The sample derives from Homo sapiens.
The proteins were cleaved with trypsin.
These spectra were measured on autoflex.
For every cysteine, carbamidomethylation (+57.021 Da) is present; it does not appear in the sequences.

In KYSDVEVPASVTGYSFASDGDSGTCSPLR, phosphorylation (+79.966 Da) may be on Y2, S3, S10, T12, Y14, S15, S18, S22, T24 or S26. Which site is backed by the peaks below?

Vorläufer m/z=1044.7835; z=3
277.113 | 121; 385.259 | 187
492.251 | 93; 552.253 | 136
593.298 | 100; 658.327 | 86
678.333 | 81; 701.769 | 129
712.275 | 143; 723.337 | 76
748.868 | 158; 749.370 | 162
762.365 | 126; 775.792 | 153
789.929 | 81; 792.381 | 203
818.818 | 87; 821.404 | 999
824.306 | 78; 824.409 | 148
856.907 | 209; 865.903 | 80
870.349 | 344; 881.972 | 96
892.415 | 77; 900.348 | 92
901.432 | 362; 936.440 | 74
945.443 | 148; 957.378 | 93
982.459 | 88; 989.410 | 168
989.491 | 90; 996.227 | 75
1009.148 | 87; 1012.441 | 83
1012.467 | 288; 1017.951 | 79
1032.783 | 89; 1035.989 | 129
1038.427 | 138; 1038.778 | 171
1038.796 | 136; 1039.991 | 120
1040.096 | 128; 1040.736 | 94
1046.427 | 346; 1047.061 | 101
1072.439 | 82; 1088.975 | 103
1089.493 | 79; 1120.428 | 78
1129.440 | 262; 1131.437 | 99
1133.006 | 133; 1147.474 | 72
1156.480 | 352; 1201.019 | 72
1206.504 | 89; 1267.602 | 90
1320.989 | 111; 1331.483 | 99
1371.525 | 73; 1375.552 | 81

Result: site S26, KYSDVEVPASVTGYSFASDGDSGTCS[+79.9663]PLR. With the modification on S26 there is a fit to y4 at 552.253 and y5 at 712.275; with it on T24 there is not. Checked against y4 at 552.253, y5 at 712.275 and y7 at 870.349: S26 fits, no fit for S22. On the basis of y5 at 712.275, y7 at 870.349 and y10 at 1129.440, the site that fits is S26, not S18.

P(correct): 98%
Peak identities:
385.259 y3
552.253 y4
593.298 b5
658.327 b13-H2O++
701.769 y13++
712.275 y5
748.868 b14++
749.370 b14++ M+1
792.381 b15++
818.818 y15++
821.404 b7
856.907 b16-H2O++
865.903 b16++
870.349 y7
892.415 b17-H2O++
900.348 y16++
901.432 b17++
936.440 b18-NH3++
957.378 y8
989.491 b9
1038.778 parent-H2O+++
1072.439 y20++
1129.440 y10
1147.474 y22-H2O++
1156.480 y22++
1331.483 y12